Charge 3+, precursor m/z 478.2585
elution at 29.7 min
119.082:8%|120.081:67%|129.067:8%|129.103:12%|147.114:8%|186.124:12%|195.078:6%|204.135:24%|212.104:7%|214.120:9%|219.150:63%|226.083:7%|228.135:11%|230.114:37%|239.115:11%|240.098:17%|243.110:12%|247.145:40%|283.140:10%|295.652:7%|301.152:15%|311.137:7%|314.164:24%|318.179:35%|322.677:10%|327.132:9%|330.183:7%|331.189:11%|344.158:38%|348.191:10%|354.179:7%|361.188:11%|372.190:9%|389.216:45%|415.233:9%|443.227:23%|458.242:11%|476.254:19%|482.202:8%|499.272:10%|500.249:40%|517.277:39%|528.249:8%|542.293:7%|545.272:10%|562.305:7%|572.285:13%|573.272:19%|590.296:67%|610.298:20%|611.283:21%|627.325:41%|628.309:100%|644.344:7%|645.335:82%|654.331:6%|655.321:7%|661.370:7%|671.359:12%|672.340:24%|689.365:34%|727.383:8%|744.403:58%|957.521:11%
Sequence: FVTQNVVQQANGK
Assignment confidence: 0.99
PTMs: none | Chemical formula: C62H101N19O20 | Precursor error: +4.6 ppm | Bonds covered: 11 of 12 | Neutral mass: 1431.754 Da | Order not fixed by the main ion series: F1-V2
Labelled peaks: Imm-F (120.081); y1-H2O (129.103); y1 (147.114); y2-H2O (186.124); y2 (204.135); int. TQ-H2O (212.104); int. NV (214.120); a2 (219.150); int. VQ (228.135); int. TQ (230.114); int. QN (243.110); b2 (247.145); y3-NH3 (301.152); y3 (318.179); b3-H2O (330.183); int. TQN (344.158); b3 (348.191); y4-NH3 (372.190); y4 (389.216); int. VTQN (443.227); b4-H2O (458.242); b4 (476.254); y5-NH3 (500.249); y5 (517.277); a5 (562.305); b5-H2O (572.285); b5-NH3 (573.272); b5 (590.296); y6-NH3 (628.309); y6 (645.335); a6 (661.370); b6-H2O (671.359); b6-NH3 (672.340); b6 (689.365); y7-NH3 (727.383); y7 (744.403); y9 (957.521)

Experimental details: The biological material was derived from Homo sapiens. Precursors were fragmented using HCD.